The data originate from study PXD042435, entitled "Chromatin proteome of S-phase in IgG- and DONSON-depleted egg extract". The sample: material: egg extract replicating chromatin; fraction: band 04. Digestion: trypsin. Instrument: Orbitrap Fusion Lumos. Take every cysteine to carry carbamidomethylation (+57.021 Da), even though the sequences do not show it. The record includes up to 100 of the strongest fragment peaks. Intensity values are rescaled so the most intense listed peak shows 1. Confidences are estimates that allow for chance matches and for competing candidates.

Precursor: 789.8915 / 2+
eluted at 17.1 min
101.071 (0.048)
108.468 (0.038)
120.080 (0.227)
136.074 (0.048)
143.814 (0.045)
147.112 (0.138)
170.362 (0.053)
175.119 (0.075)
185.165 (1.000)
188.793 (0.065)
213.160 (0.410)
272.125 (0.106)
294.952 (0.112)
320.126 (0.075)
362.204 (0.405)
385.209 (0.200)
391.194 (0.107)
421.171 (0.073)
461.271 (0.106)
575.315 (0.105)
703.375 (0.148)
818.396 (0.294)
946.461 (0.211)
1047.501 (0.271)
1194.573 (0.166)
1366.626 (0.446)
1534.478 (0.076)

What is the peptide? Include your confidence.
IVGDFTQDQNVSQK, probability 0.99

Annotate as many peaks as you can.
101.071 Q immonium; 120.080 F immonium; 147.112 y(1); 185.165 a(2); 213.160 b(2); 272.125 VGD internal; 320.126 GDF internal; 362.204 y(3); 385.209 b(4); 421.171 GDFT internal; 461.271 y(4); 575.315 y(5); 703.375 y(6); 818.396 y(7); 946.461 y(8); 1047.501 y(9); 1194.573 y(10); 1366.626 y(12)

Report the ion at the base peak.
At m/z 185.165: a(2), corresponding to the first 2 residues (IV), charge 1+, minus CO.

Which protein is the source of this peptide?
MGC83295 protein (nup205.S, Q642R6), residues 930 to 943; it is shared, with other genes numbering 1.

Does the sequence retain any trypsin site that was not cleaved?
Zero missed sites.